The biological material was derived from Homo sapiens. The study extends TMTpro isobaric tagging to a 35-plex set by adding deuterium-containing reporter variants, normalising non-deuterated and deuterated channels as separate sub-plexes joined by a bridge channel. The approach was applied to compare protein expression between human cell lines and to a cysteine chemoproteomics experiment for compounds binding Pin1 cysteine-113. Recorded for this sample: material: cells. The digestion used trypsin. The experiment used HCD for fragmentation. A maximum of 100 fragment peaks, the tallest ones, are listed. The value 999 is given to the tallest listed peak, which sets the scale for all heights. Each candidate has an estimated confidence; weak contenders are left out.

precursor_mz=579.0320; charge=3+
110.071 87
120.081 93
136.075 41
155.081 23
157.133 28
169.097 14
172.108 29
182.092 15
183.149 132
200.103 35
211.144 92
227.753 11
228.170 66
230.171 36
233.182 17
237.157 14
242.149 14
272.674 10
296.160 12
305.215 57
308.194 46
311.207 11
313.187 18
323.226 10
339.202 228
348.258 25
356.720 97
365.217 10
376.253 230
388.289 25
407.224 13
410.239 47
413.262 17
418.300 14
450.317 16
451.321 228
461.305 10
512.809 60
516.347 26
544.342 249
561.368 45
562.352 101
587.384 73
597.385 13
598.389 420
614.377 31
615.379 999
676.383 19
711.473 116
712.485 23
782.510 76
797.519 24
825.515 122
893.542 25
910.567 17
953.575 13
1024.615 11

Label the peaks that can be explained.
immonium F at 120.08; int. PA at 169.10; int. QA-CO at 172.11; int. PL-CO at 183.15; int. QA at 200.10; int. PL at 211.14; int. LQ at 242.15; cleaved tag at 305.22; int. LQA at 313.19; int. PLQ at 339.20; a1+ at 348.26; b1+ at 376.25; int. APLQ at 410.24; y1+ at 451.32; a3+ at 516.35; b3+ at 544.34; a4+ at 587.38; y2+ at 598.39; b4+ at 615.38; y3+ at 711.47; y4+ at 782.51; a6+ at 797.52; b6+ at 825.52; y5-NH3+ at 893.54; y5+ at 910.57; b7+ at 953.58; b8+ at 1024.62

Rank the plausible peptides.
(tmtpro)-APAAPLQAIFK(tmtpro)
Assignment confidence: secure